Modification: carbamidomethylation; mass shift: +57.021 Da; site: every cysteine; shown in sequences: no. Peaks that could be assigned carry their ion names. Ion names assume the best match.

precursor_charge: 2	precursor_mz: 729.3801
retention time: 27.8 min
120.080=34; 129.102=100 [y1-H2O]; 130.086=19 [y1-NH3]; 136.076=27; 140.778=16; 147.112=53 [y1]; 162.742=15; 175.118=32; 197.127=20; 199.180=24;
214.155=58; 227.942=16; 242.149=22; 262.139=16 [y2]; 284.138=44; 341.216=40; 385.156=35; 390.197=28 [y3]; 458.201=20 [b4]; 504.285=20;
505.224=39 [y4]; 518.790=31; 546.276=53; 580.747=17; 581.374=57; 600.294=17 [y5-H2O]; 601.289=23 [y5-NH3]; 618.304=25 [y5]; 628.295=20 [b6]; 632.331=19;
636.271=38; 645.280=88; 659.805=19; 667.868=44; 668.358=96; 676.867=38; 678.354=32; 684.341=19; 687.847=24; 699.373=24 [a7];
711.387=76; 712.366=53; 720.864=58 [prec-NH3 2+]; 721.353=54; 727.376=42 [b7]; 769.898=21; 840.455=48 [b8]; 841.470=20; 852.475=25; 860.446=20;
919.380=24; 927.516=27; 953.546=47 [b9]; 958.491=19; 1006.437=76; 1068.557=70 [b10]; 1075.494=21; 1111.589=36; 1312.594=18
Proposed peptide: RGEDGIVLIDQDK
How sure: 99%
Other contenders: none in contention
Calculated monoisotopic mass: 1456.7522 Da
Mass error: -4.5 ppm
Share of listed intensity explained: 31%
Bond coverage: 8 of 12
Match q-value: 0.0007
Measured neutral mass: 1456.746 Da

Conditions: The digesting enzyme was trypsin. Precursors were fragmented using HCD; instrument: LTQ Orbitrap Elite.